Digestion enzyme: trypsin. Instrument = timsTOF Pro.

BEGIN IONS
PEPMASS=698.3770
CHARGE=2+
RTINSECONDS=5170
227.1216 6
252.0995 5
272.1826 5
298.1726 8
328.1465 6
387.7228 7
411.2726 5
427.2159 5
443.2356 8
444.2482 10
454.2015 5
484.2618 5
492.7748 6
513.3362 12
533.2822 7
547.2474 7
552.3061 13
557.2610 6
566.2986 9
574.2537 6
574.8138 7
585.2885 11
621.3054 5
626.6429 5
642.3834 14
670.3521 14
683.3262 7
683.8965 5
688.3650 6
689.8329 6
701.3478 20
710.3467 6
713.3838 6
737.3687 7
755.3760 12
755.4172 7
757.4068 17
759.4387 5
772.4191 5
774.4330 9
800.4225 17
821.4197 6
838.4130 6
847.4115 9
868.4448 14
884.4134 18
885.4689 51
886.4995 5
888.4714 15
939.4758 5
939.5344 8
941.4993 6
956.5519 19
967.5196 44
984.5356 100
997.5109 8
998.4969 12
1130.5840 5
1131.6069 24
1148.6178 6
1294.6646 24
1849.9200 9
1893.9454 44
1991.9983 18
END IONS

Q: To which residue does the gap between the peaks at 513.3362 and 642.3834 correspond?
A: Taking the difference yields 129.0472, in agreement with glutamate (E), residue mass 129.0426.

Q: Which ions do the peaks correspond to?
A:
b(8) 2+ 443.24
b(9)-NH3 2+ 484.26
b(9) 2+ 492.77
b(5) 513.34
b(10) 2+ 566.30
b(6) 642.38
b(7) 757.41
b(8)-NH3 868.44
b(8) 885.47
b(9)-NH3 967.52
b(9) 984.54
b(10) 1131.61

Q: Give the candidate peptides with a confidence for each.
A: AISKLEDQVFVF [confident]

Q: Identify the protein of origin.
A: NADH-cytochrome b5 reductase 1 (cbr1, O74557), residues 290 to 301.

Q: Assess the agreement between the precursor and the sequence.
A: Calculated m/z: 698.3796; error: -3.7 ppm.

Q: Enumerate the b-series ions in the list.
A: b5, b6, b7, b8, b9 and b10.

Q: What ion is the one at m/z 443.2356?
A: m/z: 443.2356 | Ion: b(8) 2+ | Description: the first 8 residues (AISKLEDQ), charge 2+